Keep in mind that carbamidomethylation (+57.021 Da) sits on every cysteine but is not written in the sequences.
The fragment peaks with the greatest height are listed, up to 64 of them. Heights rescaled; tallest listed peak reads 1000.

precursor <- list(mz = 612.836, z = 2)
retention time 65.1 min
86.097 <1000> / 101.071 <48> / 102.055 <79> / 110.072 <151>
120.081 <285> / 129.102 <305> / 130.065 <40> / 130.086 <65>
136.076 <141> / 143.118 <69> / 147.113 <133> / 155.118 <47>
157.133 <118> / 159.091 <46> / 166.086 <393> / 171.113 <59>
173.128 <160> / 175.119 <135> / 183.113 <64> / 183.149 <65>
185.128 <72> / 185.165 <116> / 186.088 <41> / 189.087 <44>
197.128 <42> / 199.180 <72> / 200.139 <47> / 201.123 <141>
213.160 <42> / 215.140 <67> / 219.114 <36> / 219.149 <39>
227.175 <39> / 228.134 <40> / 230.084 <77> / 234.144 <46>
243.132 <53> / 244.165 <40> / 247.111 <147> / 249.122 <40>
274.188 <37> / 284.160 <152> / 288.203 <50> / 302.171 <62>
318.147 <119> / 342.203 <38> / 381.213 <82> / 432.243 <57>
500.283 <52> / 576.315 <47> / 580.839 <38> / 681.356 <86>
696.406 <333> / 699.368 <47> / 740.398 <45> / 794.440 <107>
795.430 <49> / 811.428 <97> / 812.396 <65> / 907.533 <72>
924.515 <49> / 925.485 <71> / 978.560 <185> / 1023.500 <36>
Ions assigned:
y1 +K	147.113
y2 +S	234.144
y3 +F	381.213
y5^2+ +SV	284.160
y6 +N	681.356
y7 +I	794.440
y9 +AL	978.560
b2 +VM(ox)	247.111
b3 +A	318.147
y1-H2O	129.102
y1-NH3	130.086
b2-CH4SO	183.113
a2	219.114
parent-CH4SO^2+	580.839
imm. L/I	86.097
imm. F	120.081
Likeliest peptide: VM(ox)ALINSVFSK (confidence 99%)
Mods: oxidation on M2; Elemental formula: C55H93N13O16S; Theoretical neutral mass: 1223.6584 Da; Bonds covered: 8 of 10; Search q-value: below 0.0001; Source protein: STI1 domain-containing protein (100680118, A0A7M7HAW2); Taxon: Nasonia vitripennis

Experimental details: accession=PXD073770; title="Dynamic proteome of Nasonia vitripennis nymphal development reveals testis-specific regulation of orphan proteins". The sample analysed here came from Nasonia vitripennis. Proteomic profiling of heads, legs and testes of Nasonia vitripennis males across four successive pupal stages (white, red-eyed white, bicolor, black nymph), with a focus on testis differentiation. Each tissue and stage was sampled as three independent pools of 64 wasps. The protein sample was treated with trypsin for digestion. The mass spectrometer was Q Exactive HF.